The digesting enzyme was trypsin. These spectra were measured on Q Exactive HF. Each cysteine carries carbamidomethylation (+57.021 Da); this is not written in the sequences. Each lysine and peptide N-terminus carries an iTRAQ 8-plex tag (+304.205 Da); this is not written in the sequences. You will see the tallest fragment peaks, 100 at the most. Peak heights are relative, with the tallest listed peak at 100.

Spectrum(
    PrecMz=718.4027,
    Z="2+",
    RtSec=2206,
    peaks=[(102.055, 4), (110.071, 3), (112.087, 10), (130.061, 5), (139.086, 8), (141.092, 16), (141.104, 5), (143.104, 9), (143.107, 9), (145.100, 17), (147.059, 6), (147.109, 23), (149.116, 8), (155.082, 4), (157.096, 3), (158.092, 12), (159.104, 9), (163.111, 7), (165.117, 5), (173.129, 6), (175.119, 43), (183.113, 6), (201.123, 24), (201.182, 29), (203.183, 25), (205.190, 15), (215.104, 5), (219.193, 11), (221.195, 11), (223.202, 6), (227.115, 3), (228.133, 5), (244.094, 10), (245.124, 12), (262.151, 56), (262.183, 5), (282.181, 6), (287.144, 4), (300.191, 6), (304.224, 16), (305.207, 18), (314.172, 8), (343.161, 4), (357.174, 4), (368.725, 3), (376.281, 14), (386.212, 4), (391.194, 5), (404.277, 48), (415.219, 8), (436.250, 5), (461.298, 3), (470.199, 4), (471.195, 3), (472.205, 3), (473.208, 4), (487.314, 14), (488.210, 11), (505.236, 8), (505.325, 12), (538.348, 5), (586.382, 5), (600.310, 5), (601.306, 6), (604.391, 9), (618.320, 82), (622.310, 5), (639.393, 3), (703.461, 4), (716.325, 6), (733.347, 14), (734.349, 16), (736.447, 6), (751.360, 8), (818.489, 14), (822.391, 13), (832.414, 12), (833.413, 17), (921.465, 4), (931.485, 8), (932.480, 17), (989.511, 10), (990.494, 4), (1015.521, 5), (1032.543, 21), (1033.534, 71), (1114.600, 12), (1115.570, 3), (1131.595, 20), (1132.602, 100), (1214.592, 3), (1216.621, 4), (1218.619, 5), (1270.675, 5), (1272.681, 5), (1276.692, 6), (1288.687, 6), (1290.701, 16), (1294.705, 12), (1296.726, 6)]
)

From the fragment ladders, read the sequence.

With m/z 718.4027 and charge 2+, the precursor has a neutral mass of 1434.791 Da.

The y-ion series, read from the C-terminus, with a start of 19.018 (water plus a proton):
y1 175.119: +156.101 = R
y2 262.151: +87.032 = S
y3 391.194: +129.043 = E
y4 505.236: +114.042 = N
y5 618.320: +113.084 = L/I
y6 733.347: +115.027 = D
y7 832.414: +99.067 = V
y8 931.485: +99.071 = V
y9 1032.543: +101.058 = T
The whole peptide (MH+) lies 403.26 above the last y ion, matching V with the terminal +304.21

b series | from N-terminus | start H+ (1.007):
b1 404.277: +403.270 = V with the terminal +304.21
b2 505.325: +101.048 = T
b3 604.391: +99.066 = V
b4 703.461: +99.070 = V
b5 818.489: +115.028 = D

VTVVDINESR, calculated mass 1434.799 Da, is the peptide that was matched. Caveat: nothing in these steps tells L from I.

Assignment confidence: confident, 99%
Ion assignments: {"175.119": "y1 +R", "262.151": "y2 +S", "391.194": "y3 +E", "505.236": "y4 +N", "618.320": "y5 +I", "733.347": "y6 +D", "832.414": "y7 +V", "931.485": "y8 +V", "1032.543": "y9 +T", "404.277": "b1 +V", "505.325": "b2 +T", "604.391": "b3 +V", "703.461": "b4 +V", "818.489": "b5 +D", "158.092": "y1-NH3", "245.124": "y2-NH3", "488.210": "y4-NH3", "600.310": "y5-H2O", "716.325": "y6-NH3", "487.314": "b2-H2O", "586.382": "b3-H2O", "376.281": "a1", "282.181": "TVV-H2O internal", "300.191": "TVV internal", "314.172": "VVD internal", "343.161": "DIN internal", "357.174": "INE internal", "415.219": "TVVD internal", "472.205": "DINE internal", "102.055": "E immonium", "112.087": "R-NH3 immonium"}